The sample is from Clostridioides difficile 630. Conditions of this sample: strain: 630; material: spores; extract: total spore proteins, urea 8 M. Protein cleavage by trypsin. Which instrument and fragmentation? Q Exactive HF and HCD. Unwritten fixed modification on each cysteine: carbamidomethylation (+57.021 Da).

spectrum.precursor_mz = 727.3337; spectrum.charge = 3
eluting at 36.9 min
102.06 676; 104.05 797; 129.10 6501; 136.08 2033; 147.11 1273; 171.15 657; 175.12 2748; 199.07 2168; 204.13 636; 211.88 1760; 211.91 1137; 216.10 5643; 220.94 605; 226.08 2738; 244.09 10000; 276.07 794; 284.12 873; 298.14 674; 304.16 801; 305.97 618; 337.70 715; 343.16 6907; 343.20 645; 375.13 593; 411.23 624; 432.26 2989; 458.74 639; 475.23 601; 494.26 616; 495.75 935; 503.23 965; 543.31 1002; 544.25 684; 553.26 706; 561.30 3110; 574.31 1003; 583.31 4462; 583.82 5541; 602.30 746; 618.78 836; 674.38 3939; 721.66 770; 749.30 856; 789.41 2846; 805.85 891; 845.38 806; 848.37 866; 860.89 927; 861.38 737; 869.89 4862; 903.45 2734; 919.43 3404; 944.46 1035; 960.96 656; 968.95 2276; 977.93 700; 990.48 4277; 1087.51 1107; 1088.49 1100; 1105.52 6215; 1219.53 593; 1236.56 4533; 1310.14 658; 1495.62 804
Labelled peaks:
175.12 → y1
304.16 → y2
432.26 → y3
561.30 → y4
674.38 → y5
337.70 → y5++
789.41 → y6
903.45 → y7
990.48 → y8
495.75 → y8++
1105.52 → y9
553.26 → y9++
1236.56 → y10
618.78 → y10++
805.85 → y13++
869.89 → y14++
919.43 → y15++
968.95 → y16++
244.09 → b2
343.16 → b3
845.38 → b7
944.46 → b8
1087.51 → y9-H2O
1088.49 → y9-NH3
544.25 → y9-H2O++
1219.53 → y10-NH3
860.89 → y14-H2O++
861.38 → y14-NH3++
226.08 → b2-H2O
216.10 → a2
721.66 → prec-NH3+++
276.07 → DC internal
343.20 → VKD internal
375.13 → DCV internal
503.23 → VKDC internal
102.06 → imm(E)
104.05 → imm(M)
Best match: NEVVKDCVMDSNDLEKER - confident
PTMs: only the fixed ones
Precursor error: -4.2 ppm
Intensity explained: 69%
Bond coverage: 15 of 17
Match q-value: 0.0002
Observed mass: 2178.979 Da